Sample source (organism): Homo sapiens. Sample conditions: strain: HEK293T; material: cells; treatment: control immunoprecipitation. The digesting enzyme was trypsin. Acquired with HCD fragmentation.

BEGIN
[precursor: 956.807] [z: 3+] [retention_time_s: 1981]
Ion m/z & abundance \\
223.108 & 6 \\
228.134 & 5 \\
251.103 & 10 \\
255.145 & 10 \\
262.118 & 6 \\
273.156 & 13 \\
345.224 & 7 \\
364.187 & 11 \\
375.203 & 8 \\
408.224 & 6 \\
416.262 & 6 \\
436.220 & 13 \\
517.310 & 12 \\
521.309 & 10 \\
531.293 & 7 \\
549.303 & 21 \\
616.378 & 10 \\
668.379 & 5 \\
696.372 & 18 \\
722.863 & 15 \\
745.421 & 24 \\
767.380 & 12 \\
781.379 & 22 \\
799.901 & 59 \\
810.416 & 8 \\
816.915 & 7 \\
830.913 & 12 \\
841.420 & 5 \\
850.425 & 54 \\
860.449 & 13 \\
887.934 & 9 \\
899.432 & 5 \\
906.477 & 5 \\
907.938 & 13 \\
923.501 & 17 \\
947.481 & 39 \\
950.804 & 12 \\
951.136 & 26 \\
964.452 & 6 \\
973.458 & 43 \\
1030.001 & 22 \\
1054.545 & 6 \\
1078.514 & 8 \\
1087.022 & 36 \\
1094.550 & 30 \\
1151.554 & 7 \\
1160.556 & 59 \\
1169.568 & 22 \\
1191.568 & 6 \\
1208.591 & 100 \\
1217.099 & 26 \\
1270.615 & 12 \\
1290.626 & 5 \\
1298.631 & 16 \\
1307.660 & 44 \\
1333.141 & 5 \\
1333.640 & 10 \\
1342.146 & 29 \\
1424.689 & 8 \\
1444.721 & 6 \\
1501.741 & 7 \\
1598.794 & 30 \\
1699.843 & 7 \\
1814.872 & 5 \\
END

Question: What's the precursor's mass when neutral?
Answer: The m/z less the proton mass (1.00728), all multiplied by 3, is 2867.399 Da.

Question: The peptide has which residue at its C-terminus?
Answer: The residue is arginine (R).

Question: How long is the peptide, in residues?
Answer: The peptide has 26 residues.

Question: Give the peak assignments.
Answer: 223.108 (int(SY-CO)), 228.134 (int(NI)), 251.103 (int(SY)), 255.145 (b3-H2O), 262.118 (int(FN)), 273.156 (b3), 345.224 (y3), 364.187 (int(SYL)), 375.203 (int(LFN)), 408.224 (a4), 416.262 (y4), 436.220 (b4), 517.310 (y5), 521.309 (a5), 531.293 (b5-H2O), 549.303 (b5), 616.378 (y6), 668.379 (a6), 696.372 (b6), 722.863 (y13 2+), 745.421 (y7), 781.379 (b14 2+), 799.901 (y15 2+), 810.416 (b7), 830.913 (b15 2+), 841.420 (y16-H2O 2+), 850.425 (y16 2+), 860.449 (y8), 887.934 (b16 2+), 899.432 (y17-NH3 2+), 906.477 (b8-NH3), 907.938 (y17 2+), 923.501 (b8), 947.481 (y9), 950.804 (parent-H2O 3+), 951.136 (parent-NH3 3+), 964.452 (y18-H2O 2+), 973.458 (y18 2+), 1030.001 (y19 2+), 1054.545 (b9), 1078.514 (y20-NH3 2+), 1087.022 (y20 2+), 1094.550 (y10), 1151.554 (b10-H2O), 1160.556 (y21 2+), 1169.568 (b10), 1191.568 (y11-NH3), 1208.591 (y11), 1217.099 (y22 2+), 1270.615 (b11), 1290.626 (y12-NH3), 1298.631 (y23 2+), 1307.660 (y12), 1333.141 (y24-H2O 2+), 1333.640 (y24-NH3 2+), 1342.146 (y24 2+), 1424.689 (b13), 1444.721 (y13), 1501.741 (y14), 1598.794 (y15), 1699.843 (y16), 1814.872 (y17)

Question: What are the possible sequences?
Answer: {"GKSYLFNIMDTPGHVNFSDEVTAGLR": "99%"}

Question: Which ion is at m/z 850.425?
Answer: Assignment for m/z 850.425: y16 2+, i.e. the last 16 residues (TPGHVNFSDEVTAGLR), charge 2+.

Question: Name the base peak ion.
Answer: It is y11 at m/z 1208.591: the last 11 residues (NFSDEVTAGLR), charge 1+.

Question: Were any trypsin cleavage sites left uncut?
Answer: Cleavage did not occur after K2; the total is 1.